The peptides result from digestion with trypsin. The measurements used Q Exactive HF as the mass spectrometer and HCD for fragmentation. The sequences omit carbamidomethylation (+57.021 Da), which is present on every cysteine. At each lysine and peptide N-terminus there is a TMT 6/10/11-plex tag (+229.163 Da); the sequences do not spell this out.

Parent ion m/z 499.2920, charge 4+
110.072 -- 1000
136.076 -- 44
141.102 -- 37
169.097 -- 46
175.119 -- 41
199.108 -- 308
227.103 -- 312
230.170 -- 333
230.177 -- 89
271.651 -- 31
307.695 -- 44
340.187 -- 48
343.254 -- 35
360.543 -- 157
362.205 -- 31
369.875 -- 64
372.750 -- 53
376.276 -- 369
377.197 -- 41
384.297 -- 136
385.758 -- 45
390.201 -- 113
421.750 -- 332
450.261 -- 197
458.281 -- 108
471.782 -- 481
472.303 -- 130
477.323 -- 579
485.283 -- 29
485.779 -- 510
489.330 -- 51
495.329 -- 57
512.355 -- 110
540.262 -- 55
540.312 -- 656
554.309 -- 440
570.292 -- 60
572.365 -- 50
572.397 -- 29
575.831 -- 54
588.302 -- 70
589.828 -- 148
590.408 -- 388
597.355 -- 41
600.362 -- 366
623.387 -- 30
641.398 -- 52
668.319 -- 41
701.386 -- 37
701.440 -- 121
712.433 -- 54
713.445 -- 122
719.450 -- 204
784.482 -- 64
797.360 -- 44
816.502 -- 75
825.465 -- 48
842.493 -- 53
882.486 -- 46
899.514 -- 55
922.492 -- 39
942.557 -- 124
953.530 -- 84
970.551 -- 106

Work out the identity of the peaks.
y1 = 376.276; y2 = 477.323; y3 = 590.408; y4 = 719.450; y5 = 816.502; b1 = 343.254; b2 = 458.281; b3(2+) = 307.695; b5 = 842.493; b5(2+) = 421.750; b6 = 899.514; b6(2+) = 450.261; b7 = 970.551; b7(2+) = 485.779; b8(2+) = 554.309; b8(3+) = 369.875; b9(2+) = 589.828; y3-H2O = 572.397; y4-H2O = 701.440; b3-NH3 = 597.355; b5-NH3 = 825.465; b6-NH3 = 882.486; b7-NH3 = 953.530; a7 = 942.557; internal AP-CO = 141.102; internal AP = 169.097; internal PE-CO = 199.108; internal PE = 227.103; internal PEL = 340.187; imm. H = 110.072; intact tag = 230.170

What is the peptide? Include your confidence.
  IDRLDGAHAPELTK [99%]

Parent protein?
Glutaredoxin-3 (GLRX3, O76003), residues 97 to 110.

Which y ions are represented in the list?
y1, y2, y3, y4 and y5.

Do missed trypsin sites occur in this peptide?
No cut occurred after R3, so the count is 1.

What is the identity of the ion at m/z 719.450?
m/z 719.450 = y4; the last 4 residues (ELTK), charge 1+.